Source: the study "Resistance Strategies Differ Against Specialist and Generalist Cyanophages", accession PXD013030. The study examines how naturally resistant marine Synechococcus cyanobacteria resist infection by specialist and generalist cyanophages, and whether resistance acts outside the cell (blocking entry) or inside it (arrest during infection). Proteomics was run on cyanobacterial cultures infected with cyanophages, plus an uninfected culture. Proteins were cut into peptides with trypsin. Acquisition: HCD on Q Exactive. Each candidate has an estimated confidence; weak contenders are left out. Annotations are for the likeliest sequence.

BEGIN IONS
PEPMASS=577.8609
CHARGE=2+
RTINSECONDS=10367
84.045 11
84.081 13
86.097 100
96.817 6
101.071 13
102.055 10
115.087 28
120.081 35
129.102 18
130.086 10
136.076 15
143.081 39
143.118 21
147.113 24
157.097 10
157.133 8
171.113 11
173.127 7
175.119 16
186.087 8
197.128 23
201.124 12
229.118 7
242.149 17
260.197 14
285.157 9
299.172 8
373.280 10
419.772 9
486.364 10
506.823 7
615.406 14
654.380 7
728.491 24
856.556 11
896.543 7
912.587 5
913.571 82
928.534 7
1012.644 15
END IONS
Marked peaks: 84.045 immonium Q-NH3; 84.081 immonium K-NH3; 86.097 immonium L/I; 101.071 immonium Q; 115.087 a2; 129.102 y1-H2O; 130.086 y1-NH3; 143.081 b2; 143.118 int AV-CO; 147.113 y1; 157.097 int VG; 171.113 int AV; 186.087 int GQ; 242.149 b3; 260.197 y2; 285.157 int VGQ; 299.172 b4; 373.280 y3; 486.364 y4; 506.823 y9²⁺; 615.406 y5; 728.491 y6; 856.556 y7; 896.543 y8-NH3; 913.571 y8; 1012.644 y9
Shortlist:
1) AAVGQLQ[+0.9840]LLIK - 99%
Molecular formula: C53H95N13O15 | Calculated monoisotopic mass: 1153.7071 Da | Backbone bonds with an ion: 9 of 10 | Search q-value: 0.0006 | Residues the ladder does not order: none